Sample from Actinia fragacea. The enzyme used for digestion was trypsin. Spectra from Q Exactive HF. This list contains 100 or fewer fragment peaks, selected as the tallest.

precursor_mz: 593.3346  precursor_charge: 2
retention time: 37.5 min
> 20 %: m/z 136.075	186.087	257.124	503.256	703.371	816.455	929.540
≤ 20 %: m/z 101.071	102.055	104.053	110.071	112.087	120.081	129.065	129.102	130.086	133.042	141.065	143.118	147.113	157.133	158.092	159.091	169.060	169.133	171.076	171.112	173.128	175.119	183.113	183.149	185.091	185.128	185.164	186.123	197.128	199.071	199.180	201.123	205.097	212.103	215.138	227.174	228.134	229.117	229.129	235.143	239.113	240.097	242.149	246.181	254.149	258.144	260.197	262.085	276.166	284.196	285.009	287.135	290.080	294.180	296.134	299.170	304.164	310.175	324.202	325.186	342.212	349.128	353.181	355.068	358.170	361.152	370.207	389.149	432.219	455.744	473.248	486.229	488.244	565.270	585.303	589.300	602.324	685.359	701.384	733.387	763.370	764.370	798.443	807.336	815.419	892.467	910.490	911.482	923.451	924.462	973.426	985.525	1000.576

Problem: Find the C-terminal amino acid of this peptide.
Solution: Residue: arginine (R).

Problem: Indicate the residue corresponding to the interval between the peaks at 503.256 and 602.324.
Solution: A residue mass of 99.068, that of valine (V), matches the observed gap of 99.068.

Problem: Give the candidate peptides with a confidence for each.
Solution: ANAIITVAGAER
Chance of being right: 0.99

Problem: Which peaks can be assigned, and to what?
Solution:
mz,ion
175.12,y1
304.16,y2
432.22,y4
503.26,y5
602.32,y6
703.37,y7
816.46,y8
929.54,y9
1000.58,y10
186.09,b2
257.12,b3
370.21,b4
287.14,y2-17
358.17,y3-17
486.23,y5-17
585.30,y6-17
685.36,y7-18
798.44,y8-18
169.06,b2-17
239.11,b3-18
240.10,b3-17
353.18,b4-17
158.09,a2
229.13,a3
342.21,a4
101.07,int(AG-28)
129.07,int(AG)
143.12,int(VA-28)
157.13,int(AI-28)
171.11,int(VA)
173.13,int(TV-28)
183.11,int(TV-18)
185.13,int(AI)
197.13,int(IT-18)
199.18,int(II-28)
201.12,int(TV)
215.14,int(IT)
227.17,int(II)
228.13,int(VAG)
299.17,int(NAI)
102.06,immonium E
112.09,immonium R-17

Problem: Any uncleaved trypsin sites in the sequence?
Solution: Zero missed sites.

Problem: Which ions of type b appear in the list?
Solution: b2, b3 and b4.